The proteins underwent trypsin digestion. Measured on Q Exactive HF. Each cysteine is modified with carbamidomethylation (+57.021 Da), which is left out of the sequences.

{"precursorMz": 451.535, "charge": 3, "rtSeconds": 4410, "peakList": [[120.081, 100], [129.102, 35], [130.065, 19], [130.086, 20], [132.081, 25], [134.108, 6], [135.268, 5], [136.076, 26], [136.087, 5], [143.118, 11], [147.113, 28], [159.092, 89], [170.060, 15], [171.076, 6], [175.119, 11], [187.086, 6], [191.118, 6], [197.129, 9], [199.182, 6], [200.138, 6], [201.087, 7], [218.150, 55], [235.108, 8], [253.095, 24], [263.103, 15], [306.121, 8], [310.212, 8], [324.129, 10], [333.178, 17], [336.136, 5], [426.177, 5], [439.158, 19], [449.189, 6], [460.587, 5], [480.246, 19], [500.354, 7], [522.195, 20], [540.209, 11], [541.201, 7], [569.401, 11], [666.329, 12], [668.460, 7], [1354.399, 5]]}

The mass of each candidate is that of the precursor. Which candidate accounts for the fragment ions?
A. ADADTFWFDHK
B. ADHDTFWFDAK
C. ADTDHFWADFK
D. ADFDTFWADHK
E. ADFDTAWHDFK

Candidate B. Matched fragment ions of the b and y series: 1 for A, 8 for B, 4 for C, 1 for D and 1 for E.

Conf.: very strong
Fragment annotation: 120.08: imm(F); 129.10: y(1)-H2O; 130.09: y(1)-NH3; 147.11: y(1); 159.09: imm(W); 200.14: y(2)-H2O; 218.15: y(2); 235.11: int. FD-CO; 253.10: int. DH; 263.10: int. FD; 306.12: b(3)-H2O; 324.13: b(3); 333.18: y(3); 439.16: b(4); 480.25: y(4); 522.20: b(5)-H2O; 540.21: b(5); 666.33: y(5)